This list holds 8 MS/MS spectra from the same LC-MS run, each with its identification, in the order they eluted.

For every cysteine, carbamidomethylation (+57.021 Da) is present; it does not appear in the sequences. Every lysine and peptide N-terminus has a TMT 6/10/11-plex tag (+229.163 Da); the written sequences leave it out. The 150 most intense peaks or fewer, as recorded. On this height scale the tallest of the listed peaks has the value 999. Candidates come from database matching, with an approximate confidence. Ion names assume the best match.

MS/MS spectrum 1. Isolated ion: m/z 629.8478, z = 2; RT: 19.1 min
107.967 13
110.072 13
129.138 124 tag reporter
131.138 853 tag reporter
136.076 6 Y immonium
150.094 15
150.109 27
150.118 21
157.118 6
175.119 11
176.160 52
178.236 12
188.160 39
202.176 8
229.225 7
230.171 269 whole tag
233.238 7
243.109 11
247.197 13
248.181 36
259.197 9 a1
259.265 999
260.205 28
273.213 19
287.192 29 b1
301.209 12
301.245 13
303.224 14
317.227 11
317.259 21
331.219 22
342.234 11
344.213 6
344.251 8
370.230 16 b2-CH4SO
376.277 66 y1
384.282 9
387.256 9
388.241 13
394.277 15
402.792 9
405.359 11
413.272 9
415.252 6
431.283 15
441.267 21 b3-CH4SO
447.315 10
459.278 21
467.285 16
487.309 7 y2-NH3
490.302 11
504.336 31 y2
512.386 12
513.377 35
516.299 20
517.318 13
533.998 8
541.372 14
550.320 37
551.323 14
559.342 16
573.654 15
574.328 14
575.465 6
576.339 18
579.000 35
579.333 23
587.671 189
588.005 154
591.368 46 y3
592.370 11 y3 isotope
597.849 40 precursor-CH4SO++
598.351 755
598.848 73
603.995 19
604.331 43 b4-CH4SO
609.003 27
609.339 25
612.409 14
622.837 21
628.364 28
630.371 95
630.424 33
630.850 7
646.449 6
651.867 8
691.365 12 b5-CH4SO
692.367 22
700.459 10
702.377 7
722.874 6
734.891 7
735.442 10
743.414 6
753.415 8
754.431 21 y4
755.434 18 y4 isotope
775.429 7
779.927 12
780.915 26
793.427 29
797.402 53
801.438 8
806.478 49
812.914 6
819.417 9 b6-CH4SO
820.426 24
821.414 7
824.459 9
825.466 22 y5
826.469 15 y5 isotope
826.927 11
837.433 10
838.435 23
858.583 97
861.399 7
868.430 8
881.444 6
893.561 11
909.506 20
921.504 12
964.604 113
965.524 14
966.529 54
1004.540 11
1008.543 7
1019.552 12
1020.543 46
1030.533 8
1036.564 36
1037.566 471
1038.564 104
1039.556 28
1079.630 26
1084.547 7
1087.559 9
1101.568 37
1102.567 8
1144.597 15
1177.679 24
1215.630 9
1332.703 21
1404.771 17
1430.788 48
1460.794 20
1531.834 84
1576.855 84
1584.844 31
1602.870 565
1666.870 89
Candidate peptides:
1. GM[+15.9949]AYSQK	fairly confident

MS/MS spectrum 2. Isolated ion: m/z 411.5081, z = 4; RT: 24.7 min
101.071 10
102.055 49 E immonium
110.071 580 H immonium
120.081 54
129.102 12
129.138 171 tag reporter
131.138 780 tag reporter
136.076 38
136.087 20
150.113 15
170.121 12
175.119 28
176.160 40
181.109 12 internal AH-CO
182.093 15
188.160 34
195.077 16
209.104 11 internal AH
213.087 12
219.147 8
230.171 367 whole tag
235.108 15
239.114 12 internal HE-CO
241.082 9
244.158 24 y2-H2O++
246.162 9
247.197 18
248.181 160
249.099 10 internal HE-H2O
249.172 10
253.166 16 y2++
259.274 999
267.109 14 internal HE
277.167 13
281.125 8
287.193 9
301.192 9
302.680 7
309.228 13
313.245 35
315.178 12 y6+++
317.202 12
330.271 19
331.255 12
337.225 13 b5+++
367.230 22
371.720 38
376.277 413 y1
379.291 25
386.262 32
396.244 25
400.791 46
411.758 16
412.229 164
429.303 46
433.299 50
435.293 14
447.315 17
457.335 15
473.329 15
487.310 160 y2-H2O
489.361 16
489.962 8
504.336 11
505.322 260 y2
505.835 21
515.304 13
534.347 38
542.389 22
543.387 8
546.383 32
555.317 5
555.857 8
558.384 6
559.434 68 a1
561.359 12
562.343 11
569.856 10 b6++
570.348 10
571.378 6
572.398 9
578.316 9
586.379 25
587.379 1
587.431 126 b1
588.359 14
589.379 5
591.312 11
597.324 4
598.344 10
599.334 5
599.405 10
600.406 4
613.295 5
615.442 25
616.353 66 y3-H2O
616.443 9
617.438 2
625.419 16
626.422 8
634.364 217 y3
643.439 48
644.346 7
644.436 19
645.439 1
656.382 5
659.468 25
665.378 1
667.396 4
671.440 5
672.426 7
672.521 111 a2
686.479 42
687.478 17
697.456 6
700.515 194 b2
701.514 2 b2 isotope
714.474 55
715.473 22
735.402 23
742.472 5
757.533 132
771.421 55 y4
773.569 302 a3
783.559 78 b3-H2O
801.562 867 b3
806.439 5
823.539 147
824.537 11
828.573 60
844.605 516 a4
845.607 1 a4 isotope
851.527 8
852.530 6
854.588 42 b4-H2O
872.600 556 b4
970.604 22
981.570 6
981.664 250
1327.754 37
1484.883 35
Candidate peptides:
1. KLTAHEEK	confident

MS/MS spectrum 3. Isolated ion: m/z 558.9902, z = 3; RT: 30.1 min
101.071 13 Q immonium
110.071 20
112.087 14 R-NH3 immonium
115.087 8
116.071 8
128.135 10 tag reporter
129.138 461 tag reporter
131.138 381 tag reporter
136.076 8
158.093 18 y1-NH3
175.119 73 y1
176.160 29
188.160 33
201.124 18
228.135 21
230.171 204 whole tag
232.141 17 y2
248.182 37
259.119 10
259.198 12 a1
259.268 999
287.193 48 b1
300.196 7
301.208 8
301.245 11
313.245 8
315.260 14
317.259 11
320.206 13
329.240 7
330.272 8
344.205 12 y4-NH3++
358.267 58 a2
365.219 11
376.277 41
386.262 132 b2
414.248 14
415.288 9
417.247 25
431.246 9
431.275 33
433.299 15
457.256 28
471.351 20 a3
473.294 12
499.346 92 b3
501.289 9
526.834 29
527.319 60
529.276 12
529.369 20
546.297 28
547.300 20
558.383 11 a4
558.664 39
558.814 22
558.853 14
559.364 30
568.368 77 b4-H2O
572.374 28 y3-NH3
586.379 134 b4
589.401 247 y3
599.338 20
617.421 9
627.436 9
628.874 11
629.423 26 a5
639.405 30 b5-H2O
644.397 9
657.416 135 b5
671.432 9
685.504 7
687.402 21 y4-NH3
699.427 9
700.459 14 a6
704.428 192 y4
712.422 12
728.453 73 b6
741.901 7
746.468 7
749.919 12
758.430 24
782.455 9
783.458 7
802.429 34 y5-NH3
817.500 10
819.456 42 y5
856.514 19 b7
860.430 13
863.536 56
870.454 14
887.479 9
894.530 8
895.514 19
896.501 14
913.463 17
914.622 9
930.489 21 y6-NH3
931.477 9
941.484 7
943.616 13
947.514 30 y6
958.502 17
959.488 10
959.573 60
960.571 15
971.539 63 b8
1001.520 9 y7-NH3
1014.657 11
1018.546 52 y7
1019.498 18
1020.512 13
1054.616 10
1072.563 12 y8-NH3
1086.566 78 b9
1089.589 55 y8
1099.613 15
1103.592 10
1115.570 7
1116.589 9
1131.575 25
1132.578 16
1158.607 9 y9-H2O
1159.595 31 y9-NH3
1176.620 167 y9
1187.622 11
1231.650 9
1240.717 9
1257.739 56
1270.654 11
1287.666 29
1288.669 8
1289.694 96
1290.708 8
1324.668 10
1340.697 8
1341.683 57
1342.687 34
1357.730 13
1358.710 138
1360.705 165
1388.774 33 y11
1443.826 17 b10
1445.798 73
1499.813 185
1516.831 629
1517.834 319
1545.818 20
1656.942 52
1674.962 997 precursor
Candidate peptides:
1. GVISAAQDDKGR	confident
Probable co-eluting peptide: AAEAGLK, 2+, precursor 559.35. Ions: y1 376.28, b3 501.29, y4 617.42, y5 746.47, y6 817.50

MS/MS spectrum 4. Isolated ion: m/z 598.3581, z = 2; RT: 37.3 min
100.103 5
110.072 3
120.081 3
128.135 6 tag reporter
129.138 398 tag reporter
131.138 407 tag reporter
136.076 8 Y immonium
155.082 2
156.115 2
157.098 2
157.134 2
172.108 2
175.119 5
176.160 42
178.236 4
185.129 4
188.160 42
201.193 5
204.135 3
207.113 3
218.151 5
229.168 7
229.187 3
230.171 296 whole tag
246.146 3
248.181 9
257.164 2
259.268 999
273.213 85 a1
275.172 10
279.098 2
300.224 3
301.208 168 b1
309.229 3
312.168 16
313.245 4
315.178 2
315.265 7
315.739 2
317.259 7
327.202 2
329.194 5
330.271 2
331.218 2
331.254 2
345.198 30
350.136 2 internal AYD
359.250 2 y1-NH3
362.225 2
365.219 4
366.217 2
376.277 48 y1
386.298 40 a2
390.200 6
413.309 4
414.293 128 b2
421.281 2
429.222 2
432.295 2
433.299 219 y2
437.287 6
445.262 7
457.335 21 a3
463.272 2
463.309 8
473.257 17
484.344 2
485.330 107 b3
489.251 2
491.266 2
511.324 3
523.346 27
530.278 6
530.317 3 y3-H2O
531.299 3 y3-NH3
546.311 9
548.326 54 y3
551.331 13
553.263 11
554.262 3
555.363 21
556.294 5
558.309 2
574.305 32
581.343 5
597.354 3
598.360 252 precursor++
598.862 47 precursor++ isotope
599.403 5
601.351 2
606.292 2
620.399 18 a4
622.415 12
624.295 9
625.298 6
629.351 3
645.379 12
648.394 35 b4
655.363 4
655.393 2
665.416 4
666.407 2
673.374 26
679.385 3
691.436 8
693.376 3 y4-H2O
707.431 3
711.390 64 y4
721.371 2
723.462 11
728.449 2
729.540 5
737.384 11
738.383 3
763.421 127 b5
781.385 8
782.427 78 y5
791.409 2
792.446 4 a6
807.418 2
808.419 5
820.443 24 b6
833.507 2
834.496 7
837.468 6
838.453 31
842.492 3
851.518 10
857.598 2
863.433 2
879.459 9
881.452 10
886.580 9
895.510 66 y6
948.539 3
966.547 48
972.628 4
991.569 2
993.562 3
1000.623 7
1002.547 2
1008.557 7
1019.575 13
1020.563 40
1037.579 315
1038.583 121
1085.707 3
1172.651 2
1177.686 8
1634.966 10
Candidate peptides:
1. ALAYDGK	confident

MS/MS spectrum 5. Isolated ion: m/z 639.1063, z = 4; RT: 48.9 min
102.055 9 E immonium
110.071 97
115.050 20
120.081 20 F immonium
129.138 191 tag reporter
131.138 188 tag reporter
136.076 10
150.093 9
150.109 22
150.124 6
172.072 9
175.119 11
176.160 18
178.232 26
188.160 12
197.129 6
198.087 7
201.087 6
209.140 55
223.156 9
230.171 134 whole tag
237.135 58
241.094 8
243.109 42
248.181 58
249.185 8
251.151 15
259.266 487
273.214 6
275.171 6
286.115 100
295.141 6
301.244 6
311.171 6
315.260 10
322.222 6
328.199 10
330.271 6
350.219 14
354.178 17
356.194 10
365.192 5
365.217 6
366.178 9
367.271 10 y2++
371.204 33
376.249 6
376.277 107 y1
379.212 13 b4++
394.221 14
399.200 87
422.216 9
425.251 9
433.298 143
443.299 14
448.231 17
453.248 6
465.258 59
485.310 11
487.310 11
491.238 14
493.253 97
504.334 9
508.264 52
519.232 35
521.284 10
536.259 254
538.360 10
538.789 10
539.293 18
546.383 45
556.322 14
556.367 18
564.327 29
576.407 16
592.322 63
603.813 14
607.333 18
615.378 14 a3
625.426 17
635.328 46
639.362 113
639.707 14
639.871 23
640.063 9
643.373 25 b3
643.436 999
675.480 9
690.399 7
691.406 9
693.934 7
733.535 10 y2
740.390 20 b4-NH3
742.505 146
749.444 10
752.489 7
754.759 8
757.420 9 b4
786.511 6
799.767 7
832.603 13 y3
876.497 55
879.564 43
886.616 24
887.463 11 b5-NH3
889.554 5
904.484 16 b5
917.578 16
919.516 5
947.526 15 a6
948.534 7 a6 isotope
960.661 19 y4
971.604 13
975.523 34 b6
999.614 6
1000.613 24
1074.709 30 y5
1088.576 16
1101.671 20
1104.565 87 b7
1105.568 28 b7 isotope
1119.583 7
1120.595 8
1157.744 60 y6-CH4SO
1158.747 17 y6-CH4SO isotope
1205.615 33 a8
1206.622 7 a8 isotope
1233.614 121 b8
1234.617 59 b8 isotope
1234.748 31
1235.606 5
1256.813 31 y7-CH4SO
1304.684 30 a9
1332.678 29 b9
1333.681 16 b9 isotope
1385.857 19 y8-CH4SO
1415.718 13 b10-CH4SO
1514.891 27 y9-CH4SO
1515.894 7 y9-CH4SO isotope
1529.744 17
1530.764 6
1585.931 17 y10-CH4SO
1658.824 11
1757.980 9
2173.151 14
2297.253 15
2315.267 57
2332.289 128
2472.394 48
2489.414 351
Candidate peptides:
1. RQENFAEEVM[+15.9949]NQVKK	fairly confident

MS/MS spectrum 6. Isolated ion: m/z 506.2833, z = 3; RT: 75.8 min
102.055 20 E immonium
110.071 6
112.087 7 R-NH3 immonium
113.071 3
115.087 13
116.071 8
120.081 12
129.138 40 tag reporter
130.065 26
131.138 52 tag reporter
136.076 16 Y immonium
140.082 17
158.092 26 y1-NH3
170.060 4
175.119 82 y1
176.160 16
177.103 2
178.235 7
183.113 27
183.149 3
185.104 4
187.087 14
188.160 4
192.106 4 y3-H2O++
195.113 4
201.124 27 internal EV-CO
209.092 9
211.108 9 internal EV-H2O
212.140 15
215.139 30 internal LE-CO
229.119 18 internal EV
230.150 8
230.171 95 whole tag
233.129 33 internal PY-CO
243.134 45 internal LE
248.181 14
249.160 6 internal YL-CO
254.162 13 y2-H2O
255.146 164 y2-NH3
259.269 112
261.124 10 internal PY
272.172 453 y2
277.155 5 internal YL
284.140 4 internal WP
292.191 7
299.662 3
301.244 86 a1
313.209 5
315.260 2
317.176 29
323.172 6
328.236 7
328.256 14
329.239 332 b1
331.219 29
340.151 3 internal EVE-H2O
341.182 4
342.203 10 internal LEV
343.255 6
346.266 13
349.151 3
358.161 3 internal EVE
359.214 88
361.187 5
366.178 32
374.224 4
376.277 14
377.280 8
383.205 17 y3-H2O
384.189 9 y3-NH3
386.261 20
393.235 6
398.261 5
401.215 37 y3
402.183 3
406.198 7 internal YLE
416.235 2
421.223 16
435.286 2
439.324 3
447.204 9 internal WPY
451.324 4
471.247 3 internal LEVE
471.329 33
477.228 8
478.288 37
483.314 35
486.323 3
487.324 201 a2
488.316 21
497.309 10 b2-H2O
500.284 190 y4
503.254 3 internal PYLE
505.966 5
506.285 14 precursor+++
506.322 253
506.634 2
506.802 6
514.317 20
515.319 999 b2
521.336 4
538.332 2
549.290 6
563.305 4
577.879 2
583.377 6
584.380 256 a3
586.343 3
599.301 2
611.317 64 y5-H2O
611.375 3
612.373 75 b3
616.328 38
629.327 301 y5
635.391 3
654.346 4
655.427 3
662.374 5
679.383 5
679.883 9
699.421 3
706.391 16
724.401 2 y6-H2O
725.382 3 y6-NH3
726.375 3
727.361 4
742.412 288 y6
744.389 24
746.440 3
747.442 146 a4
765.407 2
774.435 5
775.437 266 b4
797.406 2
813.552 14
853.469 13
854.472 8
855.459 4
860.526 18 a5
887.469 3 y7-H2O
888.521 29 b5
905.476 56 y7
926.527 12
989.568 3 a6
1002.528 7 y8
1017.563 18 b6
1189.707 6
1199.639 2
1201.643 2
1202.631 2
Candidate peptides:
1. VWPYLEVEPR	confident

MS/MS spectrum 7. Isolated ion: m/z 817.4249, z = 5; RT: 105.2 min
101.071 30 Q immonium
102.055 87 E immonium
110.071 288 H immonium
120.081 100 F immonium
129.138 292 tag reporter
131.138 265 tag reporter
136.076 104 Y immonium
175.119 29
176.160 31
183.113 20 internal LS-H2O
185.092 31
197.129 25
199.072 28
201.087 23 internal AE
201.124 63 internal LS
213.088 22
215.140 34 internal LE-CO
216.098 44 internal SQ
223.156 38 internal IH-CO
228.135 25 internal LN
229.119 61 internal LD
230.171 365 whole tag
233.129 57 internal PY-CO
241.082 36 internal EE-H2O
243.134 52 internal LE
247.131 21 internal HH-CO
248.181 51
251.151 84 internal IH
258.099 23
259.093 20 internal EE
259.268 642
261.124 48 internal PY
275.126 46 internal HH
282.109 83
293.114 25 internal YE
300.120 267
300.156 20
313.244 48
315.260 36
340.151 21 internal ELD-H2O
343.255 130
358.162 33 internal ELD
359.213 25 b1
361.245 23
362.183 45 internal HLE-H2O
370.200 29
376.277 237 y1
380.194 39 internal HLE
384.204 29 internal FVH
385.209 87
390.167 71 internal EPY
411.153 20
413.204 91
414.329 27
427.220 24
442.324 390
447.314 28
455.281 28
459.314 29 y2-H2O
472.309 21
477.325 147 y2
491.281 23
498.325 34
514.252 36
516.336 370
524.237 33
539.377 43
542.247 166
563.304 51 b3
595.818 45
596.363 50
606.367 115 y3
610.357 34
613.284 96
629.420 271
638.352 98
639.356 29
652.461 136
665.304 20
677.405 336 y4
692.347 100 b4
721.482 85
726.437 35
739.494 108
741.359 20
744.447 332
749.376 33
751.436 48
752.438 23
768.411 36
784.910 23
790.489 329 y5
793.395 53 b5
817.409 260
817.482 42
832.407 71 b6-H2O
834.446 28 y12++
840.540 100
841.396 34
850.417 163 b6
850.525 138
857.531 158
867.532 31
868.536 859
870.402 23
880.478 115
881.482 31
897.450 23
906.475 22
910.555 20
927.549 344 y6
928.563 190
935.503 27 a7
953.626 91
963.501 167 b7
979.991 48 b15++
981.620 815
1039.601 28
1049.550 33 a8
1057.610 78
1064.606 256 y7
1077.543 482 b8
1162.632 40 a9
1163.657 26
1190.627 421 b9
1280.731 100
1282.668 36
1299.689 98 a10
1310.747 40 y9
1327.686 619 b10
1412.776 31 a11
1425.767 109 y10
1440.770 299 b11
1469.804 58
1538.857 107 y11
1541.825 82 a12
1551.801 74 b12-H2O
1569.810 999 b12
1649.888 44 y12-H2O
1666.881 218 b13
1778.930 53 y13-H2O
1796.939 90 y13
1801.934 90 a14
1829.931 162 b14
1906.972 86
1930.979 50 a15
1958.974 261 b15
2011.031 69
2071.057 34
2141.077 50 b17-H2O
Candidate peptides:
1. EGFETGLNIHLEPYELSQEELDFVHHLAETK	confident
Probable co-eluting peptide: GFGFIEVEGGDDVFVHFTAIEGDGYK, 4+, precursor 816.66. Ions: b3 491.28, y3 596.36, b4 638.35, b5 751.44, y5 768.41, b6 880.48, y6 897.45

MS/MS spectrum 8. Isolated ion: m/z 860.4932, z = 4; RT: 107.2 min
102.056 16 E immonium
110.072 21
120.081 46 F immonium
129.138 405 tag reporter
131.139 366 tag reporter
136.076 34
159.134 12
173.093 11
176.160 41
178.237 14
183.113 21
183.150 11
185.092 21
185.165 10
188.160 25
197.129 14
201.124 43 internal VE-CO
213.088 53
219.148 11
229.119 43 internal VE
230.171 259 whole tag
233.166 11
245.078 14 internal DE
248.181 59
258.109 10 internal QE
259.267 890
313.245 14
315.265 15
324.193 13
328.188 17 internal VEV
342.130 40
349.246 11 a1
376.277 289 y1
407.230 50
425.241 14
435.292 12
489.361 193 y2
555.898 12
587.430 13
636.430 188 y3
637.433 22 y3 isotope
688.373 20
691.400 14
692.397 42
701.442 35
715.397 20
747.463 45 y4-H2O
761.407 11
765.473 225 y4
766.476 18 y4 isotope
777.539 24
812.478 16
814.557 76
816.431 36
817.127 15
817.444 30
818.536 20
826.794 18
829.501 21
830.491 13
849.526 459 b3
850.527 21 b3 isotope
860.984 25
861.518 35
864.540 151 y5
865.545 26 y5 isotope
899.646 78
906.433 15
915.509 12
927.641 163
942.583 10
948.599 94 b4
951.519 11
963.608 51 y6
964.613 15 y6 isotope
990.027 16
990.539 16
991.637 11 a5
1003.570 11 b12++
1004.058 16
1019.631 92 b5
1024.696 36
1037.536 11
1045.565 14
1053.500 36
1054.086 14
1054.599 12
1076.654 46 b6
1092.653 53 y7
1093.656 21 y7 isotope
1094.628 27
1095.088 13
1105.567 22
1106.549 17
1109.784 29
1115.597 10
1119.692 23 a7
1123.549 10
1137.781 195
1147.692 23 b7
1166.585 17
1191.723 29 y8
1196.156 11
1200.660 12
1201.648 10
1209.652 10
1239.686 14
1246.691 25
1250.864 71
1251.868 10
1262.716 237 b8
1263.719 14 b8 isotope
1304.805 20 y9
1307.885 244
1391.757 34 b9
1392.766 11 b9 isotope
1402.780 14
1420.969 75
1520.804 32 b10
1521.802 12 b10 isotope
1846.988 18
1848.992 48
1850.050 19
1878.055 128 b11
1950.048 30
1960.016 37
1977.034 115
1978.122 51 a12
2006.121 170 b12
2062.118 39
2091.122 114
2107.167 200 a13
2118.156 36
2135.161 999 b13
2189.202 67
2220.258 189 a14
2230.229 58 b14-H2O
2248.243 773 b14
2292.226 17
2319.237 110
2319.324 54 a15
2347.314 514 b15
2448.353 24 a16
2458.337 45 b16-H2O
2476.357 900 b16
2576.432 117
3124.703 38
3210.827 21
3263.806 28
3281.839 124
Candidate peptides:
1. FKDVAGADEEKQELVEVVEFLK	confident

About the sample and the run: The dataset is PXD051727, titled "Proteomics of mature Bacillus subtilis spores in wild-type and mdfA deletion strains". The sample material stems from Bacillus subtilis PY79. Sample details: strain: PY79; material: mature spores; extract: high pH reversed-phase peptide fraction; fraction: 4. The peptides come from proteins digested with trypsin. The experiment used Orbitrap Fusion as its mass spectrometer.